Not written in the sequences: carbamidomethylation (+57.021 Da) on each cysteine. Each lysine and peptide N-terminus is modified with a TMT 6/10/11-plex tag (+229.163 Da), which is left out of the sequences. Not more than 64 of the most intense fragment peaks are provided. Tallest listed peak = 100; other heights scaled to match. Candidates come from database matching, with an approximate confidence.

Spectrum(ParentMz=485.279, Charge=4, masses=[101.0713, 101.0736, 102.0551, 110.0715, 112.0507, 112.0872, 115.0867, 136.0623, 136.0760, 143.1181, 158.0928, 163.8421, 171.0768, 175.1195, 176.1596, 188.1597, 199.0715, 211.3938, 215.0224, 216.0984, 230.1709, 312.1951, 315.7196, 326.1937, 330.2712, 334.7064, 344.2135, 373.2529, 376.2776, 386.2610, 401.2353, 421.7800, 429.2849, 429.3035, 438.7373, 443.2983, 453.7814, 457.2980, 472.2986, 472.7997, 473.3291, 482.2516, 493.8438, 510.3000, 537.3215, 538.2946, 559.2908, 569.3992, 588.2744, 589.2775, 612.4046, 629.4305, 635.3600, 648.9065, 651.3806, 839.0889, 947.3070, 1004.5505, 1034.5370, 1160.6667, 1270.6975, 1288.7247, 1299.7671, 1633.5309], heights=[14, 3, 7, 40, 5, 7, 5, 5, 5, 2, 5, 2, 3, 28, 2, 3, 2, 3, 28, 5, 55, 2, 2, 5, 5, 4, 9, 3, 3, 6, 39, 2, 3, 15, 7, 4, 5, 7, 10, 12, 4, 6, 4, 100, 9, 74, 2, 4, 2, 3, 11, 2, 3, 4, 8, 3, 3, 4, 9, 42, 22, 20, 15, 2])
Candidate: NGHLQSESGAVPKR (prob. 0.99)
Modifications: only the fixed ones
Intensity explained: 63%
Backbone bonds with an ion: 7 of 13
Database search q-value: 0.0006
Source protein: Spastin (SPAST, Q9UBP0)
Location: 222-235
Taxon: Homo sapiens
Observed mass: 1937.087 Da
Order not fixed by the main ion series: Q5-E7, S8-V11, P12-K13
Assigned peaks: 101.0713 imm(Q); 102.0551 imm(E); 110.0715 imm(H); 112.0872 imm(R-NH3); 158.0928 y1-NH3+; 175.1195 y1+; 216.0984 QS internal; 230.1709 cleaved tag; 326.1937 b4++; 344.2135 b1+; 401.2353 b2+; 472.2986 y7++; 472.7997 y7++ M+1; 510.3000 a3+; 538.2946 b3+; 612.4046 y3-NH3+; 629.4305 y3+; 635.3600 y10-H2O++; 651.3806 b4+; 1270.6975 y10-NH3+

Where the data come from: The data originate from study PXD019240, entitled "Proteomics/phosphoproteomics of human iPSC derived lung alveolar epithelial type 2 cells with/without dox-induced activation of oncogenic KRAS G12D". The sample analysed here came from Homo sapiens. Sample conditions: strain: iPSC line with NKX2-1 GFP and SFTPC tdTomato reporters; material: iPSC-derived alveolar epithelial type 2 cells; genotype: doxycycline-inducible KRAS G12D in AAVS1; extract: whole proteome; tmt mix: doxycycline vs vehicle. Digestion enzyme: trypsin. Instrument = Q Exactive HF-X. The peak lists were processed by MaxQuant, which moves fragments of known charge to their 1+ m/z.